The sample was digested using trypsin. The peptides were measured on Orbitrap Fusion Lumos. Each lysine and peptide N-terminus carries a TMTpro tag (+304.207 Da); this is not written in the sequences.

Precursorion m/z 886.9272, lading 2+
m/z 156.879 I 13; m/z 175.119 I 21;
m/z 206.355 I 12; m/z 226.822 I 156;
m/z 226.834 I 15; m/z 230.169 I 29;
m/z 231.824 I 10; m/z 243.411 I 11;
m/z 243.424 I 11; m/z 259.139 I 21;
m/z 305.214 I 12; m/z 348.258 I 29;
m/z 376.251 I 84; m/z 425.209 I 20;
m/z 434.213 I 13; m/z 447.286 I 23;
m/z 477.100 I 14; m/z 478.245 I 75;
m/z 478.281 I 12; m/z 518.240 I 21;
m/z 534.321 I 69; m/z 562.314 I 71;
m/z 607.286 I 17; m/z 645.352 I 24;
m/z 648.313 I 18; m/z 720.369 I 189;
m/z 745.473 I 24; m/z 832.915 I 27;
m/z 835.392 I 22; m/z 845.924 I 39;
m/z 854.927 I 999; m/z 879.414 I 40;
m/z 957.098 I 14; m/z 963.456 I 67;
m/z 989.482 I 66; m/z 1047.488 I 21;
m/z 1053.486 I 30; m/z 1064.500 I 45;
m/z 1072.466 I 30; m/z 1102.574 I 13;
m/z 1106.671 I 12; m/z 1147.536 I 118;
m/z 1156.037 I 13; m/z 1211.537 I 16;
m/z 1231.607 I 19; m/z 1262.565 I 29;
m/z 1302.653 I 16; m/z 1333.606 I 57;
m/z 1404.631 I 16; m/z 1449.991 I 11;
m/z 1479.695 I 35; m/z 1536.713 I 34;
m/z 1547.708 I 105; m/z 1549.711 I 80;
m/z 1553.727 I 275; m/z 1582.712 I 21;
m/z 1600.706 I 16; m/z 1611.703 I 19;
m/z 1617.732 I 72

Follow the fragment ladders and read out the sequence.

The precursor sits at m/z 886.9272 with charge 2+, so the neutral mass is 1771.840 Da.

y series, C-terminal end first, starting from the mass of water plus a proton (19.018):
y1 175.119: +156.101 = R
y ion 478.245: +303.126 = a gap that may be M(+15.99) + R (this step gives no order)
y ion 607.286: +129.041 = E
y ion 720.369: +113.083 = L/I
y ion 835.392: +115.023 = D
y ion 963.456: +128.064 = a gap that may be Q, or A + G (this step gives no order)
y ion 1064.500: +101.044 = T
y ion 1211.537: +147.037 = M(+15.99)
From the last y ion to the whole peptide (MH+): 561.31 = a gap that may be A + W, or E + Q, after taking off the terminal +304.21 (this step gives no order)

The b-ion series, read from the N-terminus, with a start of 1.007 (one proton):
b1 376.251: +375.244 = A with the terminal +304.21
b2 447.286: +71.035 = A
b3 562.314: +115.028 = D
b ion 1053.486: +491.172 = a gap (residues unknown)

Together the steps give AADM(+15.99)T[gap 128.064]DLE[gap 303.126]R, with each open stretch written as its mass. Any L could be I.

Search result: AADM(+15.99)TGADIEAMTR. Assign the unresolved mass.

128.064 = GA (calculated 128.059)
303.126 = AMT (calculated 303.125)
The whole peptide comes to 1771.841 Da, against 1771.840 measured.

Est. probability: 0.99
Interpreted peaks: y1 175.119, y4 478.245, y5 607.286, y6 720.369, y7 835.392, y9 963.456, y10 1064.500, y11 1211.537, b1 376.251, b2 447.286, b3 562.314, b8 1053.486, y2-NH3 259.139, y11-CH4SO 1147.536, y12-CH4SO 1262.565, y13-CH4SO 1333.606, b4-CH4SO 645.352, b8-CH4SO 989.482, b9-CH4SO 1102.574, b10-CH4SO 1231.607, b11-CH4SO 1302.653, a1 348.258, a3 534.321, p-CH4SO++ 854.927, tag ion 305.214